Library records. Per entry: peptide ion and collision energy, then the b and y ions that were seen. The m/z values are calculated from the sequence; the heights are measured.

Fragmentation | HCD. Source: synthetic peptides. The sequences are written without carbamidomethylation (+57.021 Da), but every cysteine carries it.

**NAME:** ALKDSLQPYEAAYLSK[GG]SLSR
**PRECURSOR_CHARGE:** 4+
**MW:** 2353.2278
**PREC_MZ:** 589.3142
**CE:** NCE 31
[175.119,120] (y1+)
[185.128,180] (b2+)
[258.145,10] (b5++)
[262.151,160] (y2+)
[313.223,20] (b3+)
[314.687,70] (b6++)
[352.706,60] (y5++)
[375.235,100] (y3+)
[378.716,210] (b7++)
[396.222,140] (y6++)
[427.243,50] (b8++)
[428.250,100] (b4+)
[452.764,130] (y7++)
[462.267,440] (y4+)
[515.282,280] (b5+)
[533.611,320] (y13+++)
[534.296,190] (y8++)
[569.814,80] (y9++)
[605.333,120] (y10++)
[608.814,10] (b11++)
[628.366,629] (b6+)
[669.854,120] (y11++)
[704.405,250] (y5+)
[751.386,140] (y12++)
[756.425,370] (b7+)
[791.437,829] (y6+)
[799.912,999] (y13++)
[904.521,460] (y7+)
[990.507,20] (b17++)
[1067.584,420] (y8+)
[1138.621,210] (y9+)
[1209.659,170] (y10+)
[1338.701,150] (y11+)
[1501.765,20] (y12+)

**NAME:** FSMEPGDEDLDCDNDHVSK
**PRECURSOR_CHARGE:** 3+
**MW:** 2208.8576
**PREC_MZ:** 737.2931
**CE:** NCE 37
[147.113,430] (y1+)
[234.145,859] (y2+)
[235.108,999] (b2+)
[333.213,430] (y3+)
[366.148,90] (b3+)
[470.272,759] (y4+)
[487.703,70] (y8++)
[495.191,110] (b4+)
[545.217,110] (y9++)
[585.299,200] (y5+)
[699.342,360] (y6+)
[814.369,260] (y7+)
[858.344,450] (y15++)
[974.400,639] (y8+)
[1089.427,839] (y9+)
[1202.511,360] (y10+)
[1317.538,270] (y11+)
[1618.629,100] (y14+)
[1715.681,110] (y15+)

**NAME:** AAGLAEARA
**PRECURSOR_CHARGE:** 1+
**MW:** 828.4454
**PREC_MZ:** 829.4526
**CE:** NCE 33
[143.081,20] (b2+)
[200.103,110] (b3+)
[246.156,120] (y2+)
[313.187,200] (b4+)
[317.193,539] (y3+)
[384.224,130] (b5+)
[446.236,40] (y4+)
[513.267,120] (b6+)
[517.273,30] (y5+)
[584.304,60] (b7+)
[630.357,20] (y6+)
[687.378,30] (y7+)
[740.405,170] (b8+)
[758.416,999] (y8+)